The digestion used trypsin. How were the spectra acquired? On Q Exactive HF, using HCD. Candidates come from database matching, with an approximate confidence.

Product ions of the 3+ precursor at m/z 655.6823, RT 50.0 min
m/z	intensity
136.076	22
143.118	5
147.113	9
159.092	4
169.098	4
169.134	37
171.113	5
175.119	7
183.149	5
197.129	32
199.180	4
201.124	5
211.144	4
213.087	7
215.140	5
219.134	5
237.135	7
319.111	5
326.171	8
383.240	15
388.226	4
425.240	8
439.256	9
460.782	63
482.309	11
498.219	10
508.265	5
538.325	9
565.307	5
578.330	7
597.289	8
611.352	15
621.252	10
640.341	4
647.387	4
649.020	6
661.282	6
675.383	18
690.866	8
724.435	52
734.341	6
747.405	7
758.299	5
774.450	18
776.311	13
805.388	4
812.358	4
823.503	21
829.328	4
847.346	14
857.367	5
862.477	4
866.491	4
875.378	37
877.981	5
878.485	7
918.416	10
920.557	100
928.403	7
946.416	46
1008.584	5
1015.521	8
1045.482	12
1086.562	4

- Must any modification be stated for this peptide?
  No modifications to list.

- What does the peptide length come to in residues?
  Residues: 18.

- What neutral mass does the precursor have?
  Multiplying (m/z − 1.00728) by 3 gives a neutral mass of 1964.025 Da.

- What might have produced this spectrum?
  - VPDIGDYDAVPVIEVHVK	secure

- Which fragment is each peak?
  y(1) +K	147.113
y(3) +HV	383.240
y(4) +V	482.309
y(5) +E	611.352
y(6) +I	724.435
y(7) +V	823.503
y(8) +P	920.557
y(8)^2+	460.782
b(2) +VP	197.129
b(4) +DI	425.240
b(6) +GD	597.289
b(8) +YD	875.378
b(9) +A	946.416
b(10) +V	1045.482
b(8)-H2O	857.367
b(9)-H2O	928.403
a(2)	169.134
a(9)	918.416
IG-CO internal	143.118
IG internal	171.113
PD internal	213.087
VH internal	237.135
PDI internal	326.171
PVIE internal	439.256
PDIGD internal	498.219
PVIEV internal	538.325
PDIGDY internal	661.282
PVIEVH internal	675.383
Imm-Y	136.076